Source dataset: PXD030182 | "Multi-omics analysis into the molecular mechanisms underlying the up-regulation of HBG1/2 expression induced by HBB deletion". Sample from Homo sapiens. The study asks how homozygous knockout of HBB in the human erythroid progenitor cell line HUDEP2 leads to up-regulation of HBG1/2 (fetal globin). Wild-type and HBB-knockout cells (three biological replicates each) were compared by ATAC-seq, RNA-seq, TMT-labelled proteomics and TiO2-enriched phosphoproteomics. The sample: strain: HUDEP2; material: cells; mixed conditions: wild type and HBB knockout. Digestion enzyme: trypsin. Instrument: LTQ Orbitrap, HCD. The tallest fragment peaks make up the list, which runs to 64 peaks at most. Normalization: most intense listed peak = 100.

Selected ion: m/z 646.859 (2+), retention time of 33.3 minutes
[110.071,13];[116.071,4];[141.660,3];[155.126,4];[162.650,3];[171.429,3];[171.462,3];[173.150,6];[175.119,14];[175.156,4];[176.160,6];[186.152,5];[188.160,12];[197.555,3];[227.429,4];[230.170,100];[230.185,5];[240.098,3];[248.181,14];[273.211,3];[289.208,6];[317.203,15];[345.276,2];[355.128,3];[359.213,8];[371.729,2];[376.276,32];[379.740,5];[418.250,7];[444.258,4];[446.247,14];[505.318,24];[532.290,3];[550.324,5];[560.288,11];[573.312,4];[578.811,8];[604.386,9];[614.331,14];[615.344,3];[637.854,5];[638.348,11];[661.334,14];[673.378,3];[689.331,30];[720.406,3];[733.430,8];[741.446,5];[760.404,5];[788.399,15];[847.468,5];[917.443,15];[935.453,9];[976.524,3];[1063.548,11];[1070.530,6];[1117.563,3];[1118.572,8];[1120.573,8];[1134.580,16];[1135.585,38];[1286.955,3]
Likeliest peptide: [TMT6plex]-SENEVEK[TMT6plex], probability 99%
PTMs: a TMT 6/10/11-plex tag on the N-terminus and a TMT 6/10/11-plex tag on K7
Protein match: Maestro heat-like repeat-containing protein family member 1 (MROH1, Q8NDA8)
Position in protein: 729-735
Measured neutral mass: 1291.703 Da
Stretches of unproven order: none
Fragment matches:
230.170 → tag ion
376.276 → y1
689.331 → b4
505.318 → y2
788.399 → b5
917.443 → b6
317.203 → b1
661.334 → a4
446.247 → b2
638.348 → p-NH3++
560.288 → b3
604.386 → y3
733.430 → y4
418.250 → a2
289.208 → a1
760.404 → a5
637.854 → p-H2O++
847.468 → y5
976.524 → y6
532.290 → a3